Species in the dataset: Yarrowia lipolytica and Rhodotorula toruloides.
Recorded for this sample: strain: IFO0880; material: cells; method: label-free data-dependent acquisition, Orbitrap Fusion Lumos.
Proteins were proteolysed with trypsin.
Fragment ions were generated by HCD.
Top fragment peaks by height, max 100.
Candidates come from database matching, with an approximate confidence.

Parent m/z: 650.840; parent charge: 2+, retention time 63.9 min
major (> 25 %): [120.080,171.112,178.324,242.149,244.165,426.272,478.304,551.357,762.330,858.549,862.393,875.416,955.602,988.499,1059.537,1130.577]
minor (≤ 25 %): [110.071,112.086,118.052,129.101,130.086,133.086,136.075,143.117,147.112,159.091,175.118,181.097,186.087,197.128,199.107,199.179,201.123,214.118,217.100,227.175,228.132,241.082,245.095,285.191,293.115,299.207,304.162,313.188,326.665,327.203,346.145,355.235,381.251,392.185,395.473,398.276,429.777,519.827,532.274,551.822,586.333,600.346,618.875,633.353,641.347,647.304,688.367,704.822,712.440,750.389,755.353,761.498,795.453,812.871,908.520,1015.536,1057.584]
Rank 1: VAAALIDDLDER
Confidence: 0.99
PTMs: none
Monoisotopic mass: 1299.6670 Da
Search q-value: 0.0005
Order taken from the database: V1-A2, L9-D10
Fragment assignments: y1 at 175.118 | y2 at 304.162 | y4 at 532.274 | y5 at 647.304 | y6 at 762.330 | y7 at 875.416 | y8 at 988.499 | y9 at 1059.537 | y10 at 1130.577 | b2 at 171.112 | b3 at 242.149 | b4 at 313.188 | b5 at 426.272 | a2 at 143.117 | a4 at 285.191 | a5 at 398.276 | internal-AAA at 214.118 | internal-AAAL at 327.203 | Imm-R-NH3 at 112.086
Probably co-isolated: TPM(ox)PPPLPPLPK (2+), giving y1 at 147.112 | b2 at 199.107 | y2 at 244.165 | b3 at 346.145 | y5 at 551.357 | b7 at 750.389 | y7 at 761.498 | y8 at 858.549 | y9 at 955.602 | b10 at 1057.584